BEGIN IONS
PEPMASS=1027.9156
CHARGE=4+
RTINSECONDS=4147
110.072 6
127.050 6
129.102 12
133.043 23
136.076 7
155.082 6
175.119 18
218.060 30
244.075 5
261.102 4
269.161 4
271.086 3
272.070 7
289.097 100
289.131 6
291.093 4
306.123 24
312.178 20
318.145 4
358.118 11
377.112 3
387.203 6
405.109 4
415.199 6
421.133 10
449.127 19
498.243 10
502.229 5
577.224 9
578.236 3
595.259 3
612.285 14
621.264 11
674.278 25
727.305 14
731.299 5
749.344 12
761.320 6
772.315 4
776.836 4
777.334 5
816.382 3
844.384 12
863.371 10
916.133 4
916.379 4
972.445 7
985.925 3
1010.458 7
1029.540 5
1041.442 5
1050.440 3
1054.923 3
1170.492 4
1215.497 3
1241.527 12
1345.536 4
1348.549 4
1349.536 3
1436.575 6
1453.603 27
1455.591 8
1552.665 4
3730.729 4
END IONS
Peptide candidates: {"C(+57.02)GAC(+57.02)PPGYSGN(+0.98)GIQC(+57.02)TDVDEC(+57.02)KEVPDAC(+57.02)FNHNGEHR": 0.75, "C(+57.02)GAC(+57.02)PPGYSGNGIQ(+0.98)C(+57.02)TDVDEC(+57.02)KEVPDAC(+57.02)FNHNGEHR": 0.10}
Organism: Homo sapiens
Fragment matches (top candidate): 175.119 -> y1 | 312.178 -> y2 | 498.243 -> y4 | 612.285 -> y5 | 749.344 -> y6 | 1010.458 -> y8 | 1170.492 -> y9 | 1241.527 -> y10 | 621.264 -> y10++ | 1453.603 -> y12 | 727.305 -> y12++ | 1552.665 -> y13 | 776.836 -> y13++ | 218.060 -> b2 | 289.097 -> b3 | 449.127 -> b4 | 595.259 -> y5-NH3 | 1436.575 -> y12-NH3 | 271.086 -> b3-H2O | 133.043 -> a1 | 261.102 -> a3 | 421.133 -> a4 | 155.082 -> int(PG) | 289.131 -> int(C(+57.02)K) | 318.145 -> int(PGY) | 377.112 -> int(C(+57.02)TD) | 405.109 -> int(DEC(+57.02)) | 415.199 -> int(PPGY) | 502.229 -> int(PPGYS) | 577.224 -> int(PGYSGN(+0.98)) | 110.072 -> Imm-H | 136.076 -> Imm-Y | 777.334 -> y13++ iso1

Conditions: This sample is of Homo sapiens origin. Sample details: strain: HUVEC (primary human umbilical vein endothelial cells); material: endothelial cells; extract: cytoplasmic protein fraction; treatment: untreated control; method: Q Exactive, data-dependent acquisition, label-free. Proteolysis: trypsin. Note that fragmentation was by HCD.